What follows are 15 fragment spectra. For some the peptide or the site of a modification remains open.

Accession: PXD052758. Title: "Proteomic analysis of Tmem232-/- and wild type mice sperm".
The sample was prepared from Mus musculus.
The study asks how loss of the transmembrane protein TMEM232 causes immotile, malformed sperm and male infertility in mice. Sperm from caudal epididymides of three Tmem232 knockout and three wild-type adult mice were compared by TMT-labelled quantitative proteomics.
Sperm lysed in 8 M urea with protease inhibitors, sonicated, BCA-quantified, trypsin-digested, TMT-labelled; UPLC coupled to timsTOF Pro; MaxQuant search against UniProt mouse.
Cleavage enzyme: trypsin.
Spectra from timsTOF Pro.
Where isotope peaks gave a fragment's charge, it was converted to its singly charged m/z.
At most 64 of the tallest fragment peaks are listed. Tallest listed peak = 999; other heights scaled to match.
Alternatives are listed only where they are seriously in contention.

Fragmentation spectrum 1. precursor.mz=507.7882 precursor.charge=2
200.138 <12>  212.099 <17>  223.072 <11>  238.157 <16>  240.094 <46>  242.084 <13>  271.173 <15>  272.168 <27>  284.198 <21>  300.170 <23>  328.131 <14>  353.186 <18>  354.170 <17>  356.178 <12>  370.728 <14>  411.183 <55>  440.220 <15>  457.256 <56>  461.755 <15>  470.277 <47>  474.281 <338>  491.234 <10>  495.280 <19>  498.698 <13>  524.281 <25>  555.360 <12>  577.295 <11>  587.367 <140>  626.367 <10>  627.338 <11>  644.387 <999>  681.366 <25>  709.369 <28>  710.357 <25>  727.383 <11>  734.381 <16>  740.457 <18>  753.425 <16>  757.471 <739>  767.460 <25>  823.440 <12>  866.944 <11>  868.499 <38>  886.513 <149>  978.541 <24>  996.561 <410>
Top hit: QELGLWLR
Estimated confidence: firm
Annotated peaks: 644.387 = y5 | 757.471 = y6 | 474.281 = y3 | 886.513 = y7 | 587.367 = y4 | 457.256 = y3-NH3 | 411.183 = b4-NH3 | 470.277 = internal LGLW | 240.094 = b2-H2O | 868.499 = y7-H2O | 709.369 = b6-H2O | 300.170 = internal LW | 284.198 = internal LGL | 271.173 = y2-NH3 | 370.728 = y6-NH3++ | 823.440 = b7-NH3 | 727.383 = b6

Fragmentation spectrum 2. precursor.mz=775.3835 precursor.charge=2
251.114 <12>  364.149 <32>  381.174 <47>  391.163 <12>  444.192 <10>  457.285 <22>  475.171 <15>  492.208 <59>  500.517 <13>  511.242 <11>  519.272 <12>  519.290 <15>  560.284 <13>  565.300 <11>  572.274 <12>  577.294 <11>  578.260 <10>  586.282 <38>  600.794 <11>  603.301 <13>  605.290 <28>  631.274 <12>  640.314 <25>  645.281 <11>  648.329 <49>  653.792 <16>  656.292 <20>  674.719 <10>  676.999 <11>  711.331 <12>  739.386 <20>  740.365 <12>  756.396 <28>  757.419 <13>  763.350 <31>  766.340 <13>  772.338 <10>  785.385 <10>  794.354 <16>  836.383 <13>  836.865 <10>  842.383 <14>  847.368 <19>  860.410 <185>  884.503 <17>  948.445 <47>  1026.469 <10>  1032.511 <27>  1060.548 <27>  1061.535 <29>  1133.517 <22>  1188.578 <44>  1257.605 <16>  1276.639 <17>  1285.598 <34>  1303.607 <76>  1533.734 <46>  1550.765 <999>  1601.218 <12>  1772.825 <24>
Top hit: WSFMNKPSDGRPK
Estimated confidence: fair
Annotated peaks: 756.396 = y7 | 457.285 = y4 | 739.386 = y7-NH3 | 884.503 = y8 | 1276.639 = y11 | 794.354 = b6 | 653.792 = b11++ | 645.281 = b11-NH3++ | 565.300 = y10++

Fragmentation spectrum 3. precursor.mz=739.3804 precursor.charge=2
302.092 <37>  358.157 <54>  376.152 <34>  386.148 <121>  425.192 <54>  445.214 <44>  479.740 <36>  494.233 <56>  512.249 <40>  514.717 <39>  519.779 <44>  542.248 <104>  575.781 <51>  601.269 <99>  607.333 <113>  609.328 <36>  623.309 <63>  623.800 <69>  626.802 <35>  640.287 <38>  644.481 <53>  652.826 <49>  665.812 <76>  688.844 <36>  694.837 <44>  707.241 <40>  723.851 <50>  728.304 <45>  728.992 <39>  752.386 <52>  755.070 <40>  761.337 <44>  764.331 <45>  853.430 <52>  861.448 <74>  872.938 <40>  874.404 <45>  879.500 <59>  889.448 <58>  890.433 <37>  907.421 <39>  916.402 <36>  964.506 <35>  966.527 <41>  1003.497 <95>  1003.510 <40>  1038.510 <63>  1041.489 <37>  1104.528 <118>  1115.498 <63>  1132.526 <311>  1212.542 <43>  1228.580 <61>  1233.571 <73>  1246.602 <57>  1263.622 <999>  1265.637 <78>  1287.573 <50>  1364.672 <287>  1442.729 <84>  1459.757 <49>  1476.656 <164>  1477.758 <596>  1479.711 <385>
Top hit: LTPQC(cam)RPLHNEL
Estimated confidence: tentative
Annotated peaks: 1263.622 = y10 | 1477.758 = precursor | 1364.672 = y11 | 386.148 = internal PQC(cam) | 542.248 = internal PQC(cam)R | 861.448 = y7-NH3 | 623.800 = y10-NH3++ | 1038.510 = y8 | 623.309 = y10-H2O++ | 1246.602 = y10-NH3 | 494.233 = y4-H2O | 358.157 = y3-NH3 | 752.386 = internal PQC(cam)RPL | 853.430 = b7 | 966.527 = b8 | 512.249 = y4

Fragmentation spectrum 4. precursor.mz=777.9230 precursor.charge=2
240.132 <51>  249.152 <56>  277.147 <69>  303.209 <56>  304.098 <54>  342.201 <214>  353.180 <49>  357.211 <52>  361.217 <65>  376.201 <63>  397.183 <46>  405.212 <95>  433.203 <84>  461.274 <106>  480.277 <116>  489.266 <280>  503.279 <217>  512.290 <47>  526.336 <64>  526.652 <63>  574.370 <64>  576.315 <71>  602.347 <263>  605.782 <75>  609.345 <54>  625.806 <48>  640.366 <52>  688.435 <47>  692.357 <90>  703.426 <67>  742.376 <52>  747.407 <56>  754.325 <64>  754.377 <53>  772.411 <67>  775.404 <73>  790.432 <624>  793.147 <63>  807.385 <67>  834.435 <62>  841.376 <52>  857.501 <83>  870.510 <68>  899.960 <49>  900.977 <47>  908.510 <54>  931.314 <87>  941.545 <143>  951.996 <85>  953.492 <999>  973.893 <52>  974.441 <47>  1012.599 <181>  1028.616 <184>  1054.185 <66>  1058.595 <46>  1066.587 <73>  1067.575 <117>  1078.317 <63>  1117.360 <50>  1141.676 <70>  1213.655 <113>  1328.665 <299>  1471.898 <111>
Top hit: none found

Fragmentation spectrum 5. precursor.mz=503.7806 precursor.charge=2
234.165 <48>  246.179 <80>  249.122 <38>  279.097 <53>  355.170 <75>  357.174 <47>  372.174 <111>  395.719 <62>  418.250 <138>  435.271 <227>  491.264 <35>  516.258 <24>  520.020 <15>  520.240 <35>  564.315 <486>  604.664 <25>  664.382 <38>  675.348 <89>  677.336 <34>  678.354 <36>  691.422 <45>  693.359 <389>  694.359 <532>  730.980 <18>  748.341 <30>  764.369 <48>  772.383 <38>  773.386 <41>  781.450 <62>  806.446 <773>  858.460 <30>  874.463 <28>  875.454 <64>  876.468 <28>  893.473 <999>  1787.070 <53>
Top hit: LSLEEFIR
Estimated confidence: good
Annotated peaks: 893.473 = y7 | 806.446 = y6 | 564.315 = y4 | 693.359 = y5 | 435.271 = y3 | 418.250 = y3-NH3 | 372.174 = internal LEE | 675.348 = y5-H2O

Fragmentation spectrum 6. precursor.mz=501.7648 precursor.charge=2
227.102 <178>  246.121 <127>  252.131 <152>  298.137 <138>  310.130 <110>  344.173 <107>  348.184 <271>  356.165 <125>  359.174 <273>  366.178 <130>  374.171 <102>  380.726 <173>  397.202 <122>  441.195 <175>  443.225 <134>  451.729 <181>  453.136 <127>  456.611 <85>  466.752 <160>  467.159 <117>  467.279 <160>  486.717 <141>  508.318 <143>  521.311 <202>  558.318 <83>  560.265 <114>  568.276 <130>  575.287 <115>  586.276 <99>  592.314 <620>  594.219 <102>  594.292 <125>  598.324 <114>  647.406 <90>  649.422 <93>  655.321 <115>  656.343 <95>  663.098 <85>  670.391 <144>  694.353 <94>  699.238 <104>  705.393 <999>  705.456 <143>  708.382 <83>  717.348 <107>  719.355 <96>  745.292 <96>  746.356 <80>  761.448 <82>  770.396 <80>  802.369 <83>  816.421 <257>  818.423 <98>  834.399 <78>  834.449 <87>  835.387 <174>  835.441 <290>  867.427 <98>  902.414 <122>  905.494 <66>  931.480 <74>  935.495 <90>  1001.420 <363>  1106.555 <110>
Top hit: APEIMLNSK
Estimated confidence: fair
Annotated peaks: 705.393 = y6 | 592.314 = y5 | 359.174 = internal MLN | 348.184 = y3 | 816.421 = y7-H2O | 298.137 = b3 | 575.287 = y5-NH3 | 374.171 = internal EIM | 834.449 = y7 | 931.480 = y8

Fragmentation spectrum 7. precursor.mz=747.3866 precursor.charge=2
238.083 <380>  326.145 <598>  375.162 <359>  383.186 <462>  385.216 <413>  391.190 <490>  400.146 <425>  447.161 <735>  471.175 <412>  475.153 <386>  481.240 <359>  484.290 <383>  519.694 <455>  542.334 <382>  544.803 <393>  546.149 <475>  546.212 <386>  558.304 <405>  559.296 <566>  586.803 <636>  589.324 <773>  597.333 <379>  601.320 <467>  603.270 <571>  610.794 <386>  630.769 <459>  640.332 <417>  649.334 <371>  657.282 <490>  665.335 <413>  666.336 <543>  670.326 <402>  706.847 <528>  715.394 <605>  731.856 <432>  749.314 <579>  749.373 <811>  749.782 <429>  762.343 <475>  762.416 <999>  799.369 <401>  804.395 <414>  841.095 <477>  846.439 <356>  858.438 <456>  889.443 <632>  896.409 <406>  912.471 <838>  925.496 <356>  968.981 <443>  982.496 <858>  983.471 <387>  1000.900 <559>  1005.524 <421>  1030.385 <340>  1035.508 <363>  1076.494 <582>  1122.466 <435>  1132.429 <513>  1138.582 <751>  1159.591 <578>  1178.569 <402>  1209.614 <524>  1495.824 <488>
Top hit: AGGVAGVAGEAGPPLDR
Estimated confidence: fair
Annotated peaks: 982.496 = y10 | 1138.582 = y12 | 1209.614 = y13 | 640.332 = b9 | 385.216 = y3-H2O | 597.333 = y5

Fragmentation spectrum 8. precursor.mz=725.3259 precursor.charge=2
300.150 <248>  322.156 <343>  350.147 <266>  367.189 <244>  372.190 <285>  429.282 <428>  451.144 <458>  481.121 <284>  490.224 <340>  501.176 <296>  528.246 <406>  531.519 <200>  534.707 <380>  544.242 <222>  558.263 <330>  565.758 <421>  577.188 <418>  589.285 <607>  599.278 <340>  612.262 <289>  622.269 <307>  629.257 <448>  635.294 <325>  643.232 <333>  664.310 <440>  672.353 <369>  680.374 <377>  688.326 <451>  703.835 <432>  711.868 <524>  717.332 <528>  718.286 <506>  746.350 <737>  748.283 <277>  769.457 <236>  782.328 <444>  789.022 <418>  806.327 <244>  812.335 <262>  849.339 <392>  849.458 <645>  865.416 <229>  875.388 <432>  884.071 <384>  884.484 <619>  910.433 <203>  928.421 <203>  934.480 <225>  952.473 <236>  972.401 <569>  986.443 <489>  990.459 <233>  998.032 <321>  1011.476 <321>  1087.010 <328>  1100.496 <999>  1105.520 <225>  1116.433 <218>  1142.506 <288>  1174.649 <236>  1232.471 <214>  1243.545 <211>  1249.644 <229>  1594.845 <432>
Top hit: unassigned

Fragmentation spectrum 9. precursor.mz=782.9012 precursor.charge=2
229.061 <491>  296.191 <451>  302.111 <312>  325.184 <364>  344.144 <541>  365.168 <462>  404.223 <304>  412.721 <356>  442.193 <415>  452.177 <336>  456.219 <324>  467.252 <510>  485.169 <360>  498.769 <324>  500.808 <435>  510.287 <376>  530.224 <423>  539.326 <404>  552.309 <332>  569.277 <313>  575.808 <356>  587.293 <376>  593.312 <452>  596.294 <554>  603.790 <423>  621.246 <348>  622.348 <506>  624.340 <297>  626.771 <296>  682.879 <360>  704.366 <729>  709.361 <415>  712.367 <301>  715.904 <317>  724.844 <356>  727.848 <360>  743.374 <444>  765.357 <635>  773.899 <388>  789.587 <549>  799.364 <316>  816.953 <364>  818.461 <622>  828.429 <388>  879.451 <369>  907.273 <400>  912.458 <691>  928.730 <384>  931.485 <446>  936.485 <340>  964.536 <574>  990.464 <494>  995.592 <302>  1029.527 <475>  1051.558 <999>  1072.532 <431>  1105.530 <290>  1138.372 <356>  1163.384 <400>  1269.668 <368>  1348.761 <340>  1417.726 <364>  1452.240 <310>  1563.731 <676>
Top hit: none found

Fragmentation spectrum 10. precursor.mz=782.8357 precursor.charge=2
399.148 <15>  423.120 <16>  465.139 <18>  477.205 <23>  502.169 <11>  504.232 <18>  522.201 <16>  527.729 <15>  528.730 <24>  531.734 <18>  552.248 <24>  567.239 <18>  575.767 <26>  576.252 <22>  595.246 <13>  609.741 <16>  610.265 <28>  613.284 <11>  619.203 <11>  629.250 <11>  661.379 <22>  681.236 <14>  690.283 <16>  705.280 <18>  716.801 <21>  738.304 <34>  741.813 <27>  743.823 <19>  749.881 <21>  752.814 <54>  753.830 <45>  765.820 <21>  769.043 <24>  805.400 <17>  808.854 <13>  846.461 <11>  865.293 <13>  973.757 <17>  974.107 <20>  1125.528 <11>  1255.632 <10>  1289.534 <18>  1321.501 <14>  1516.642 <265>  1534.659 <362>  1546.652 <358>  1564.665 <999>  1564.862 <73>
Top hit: none found

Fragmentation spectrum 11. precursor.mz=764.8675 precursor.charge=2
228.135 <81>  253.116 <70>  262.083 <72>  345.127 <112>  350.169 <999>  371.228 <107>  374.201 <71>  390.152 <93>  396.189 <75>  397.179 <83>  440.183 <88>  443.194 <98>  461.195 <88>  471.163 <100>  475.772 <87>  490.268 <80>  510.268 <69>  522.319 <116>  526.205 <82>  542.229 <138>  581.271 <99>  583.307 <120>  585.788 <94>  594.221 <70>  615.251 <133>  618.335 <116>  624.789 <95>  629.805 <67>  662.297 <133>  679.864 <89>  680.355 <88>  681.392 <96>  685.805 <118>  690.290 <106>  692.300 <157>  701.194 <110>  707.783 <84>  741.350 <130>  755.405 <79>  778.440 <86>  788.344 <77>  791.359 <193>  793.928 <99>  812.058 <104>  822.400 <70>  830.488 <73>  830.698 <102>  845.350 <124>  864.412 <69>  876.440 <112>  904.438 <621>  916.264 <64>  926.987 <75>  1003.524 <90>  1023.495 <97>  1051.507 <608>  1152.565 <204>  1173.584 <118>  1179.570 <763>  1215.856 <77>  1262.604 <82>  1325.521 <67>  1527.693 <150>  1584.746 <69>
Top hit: no peptide assigned

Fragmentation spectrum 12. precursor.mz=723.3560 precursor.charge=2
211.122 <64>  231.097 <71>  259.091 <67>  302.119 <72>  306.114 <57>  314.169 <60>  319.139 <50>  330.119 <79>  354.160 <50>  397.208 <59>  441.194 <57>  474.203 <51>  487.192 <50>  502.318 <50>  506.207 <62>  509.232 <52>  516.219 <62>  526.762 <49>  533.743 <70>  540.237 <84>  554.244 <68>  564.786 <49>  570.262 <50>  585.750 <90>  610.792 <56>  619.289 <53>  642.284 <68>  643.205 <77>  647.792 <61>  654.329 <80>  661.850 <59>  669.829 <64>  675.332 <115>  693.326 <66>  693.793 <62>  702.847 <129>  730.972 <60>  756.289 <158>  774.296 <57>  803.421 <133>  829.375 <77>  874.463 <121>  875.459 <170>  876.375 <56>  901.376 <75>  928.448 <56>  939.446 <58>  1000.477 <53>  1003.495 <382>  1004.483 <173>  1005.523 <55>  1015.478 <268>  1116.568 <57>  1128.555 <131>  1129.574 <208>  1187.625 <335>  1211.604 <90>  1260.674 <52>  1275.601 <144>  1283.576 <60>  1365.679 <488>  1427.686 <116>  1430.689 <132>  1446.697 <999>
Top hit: unknown

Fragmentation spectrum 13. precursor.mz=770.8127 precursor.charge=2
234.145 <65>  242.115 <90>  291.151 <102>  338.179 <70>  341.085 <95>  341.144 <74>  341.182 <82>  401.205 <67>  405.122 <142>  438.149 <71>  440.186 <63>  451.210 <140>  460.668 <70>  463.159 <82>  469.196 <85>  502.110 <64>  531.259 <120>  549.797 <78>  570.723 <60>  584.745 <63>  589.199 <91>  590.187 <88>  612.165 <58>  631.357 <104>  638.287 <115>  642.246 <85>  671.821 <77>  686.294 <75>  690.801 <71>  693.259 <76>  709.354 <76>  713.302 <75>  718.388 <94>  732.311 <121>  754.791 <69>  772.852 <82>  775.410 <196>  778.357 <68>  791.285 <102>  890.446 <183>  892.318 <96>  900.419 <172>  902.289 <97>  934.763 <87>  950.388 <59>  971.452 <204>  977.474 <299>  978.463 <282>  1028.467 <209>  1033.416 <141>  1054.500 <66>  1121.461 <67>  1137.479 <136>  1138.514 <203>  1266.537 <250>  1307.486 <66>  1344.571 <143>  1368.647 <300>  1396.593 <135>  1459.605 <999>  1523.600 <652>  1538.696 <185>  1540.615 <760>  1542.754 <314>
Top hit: no reliable match

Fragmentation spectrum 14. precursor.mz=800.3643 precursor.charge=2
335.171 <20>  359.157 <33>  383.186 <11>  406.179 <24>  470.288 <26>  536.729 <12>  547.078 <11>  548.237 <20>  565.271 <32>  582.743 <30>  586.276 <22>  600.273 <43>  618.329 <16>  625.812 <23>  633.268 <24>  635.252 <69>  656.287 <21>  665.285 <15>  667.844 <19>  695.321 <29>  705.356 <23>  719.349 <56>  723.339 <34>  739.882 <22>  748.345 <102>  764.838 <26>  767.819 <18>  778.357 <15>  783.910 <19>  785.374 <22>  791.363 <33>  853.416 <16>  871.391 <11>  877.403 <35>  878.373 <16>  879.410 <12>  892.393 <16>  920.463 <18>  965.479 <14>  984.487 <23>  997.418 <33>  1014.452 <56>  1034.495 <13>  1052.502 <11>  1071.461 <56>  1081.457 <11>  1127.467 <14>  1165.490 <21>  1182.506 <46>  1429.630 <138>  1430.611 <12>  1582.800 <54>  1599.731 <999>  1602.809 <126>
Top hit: none found

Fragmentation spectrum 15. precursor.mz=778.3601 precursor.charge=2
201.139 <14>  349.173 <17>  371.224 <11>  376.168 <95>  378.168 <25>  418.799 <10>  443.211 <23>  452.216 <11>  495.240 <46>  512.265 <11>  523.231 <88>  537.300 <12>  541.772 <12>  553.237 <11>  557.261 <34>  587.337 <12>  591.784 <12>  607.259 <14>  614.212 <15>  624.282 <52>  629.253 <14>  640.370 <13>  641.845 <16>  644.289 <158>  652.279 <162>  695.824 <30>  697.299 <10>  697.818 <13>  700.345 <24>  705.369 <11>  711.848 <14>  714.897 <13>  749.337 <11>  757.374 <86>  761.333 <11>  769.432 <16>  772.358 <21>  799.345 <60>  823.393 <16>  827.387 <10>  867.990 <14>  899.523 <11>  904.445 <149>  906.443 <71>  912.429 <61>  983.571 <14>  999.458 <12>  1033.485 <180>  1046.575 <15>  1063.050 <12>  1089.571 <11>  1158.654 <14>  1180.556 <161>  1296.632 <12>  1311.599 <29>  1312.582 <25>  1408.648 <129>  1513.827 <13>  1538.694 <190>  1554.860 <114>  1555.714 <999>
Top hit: no confident match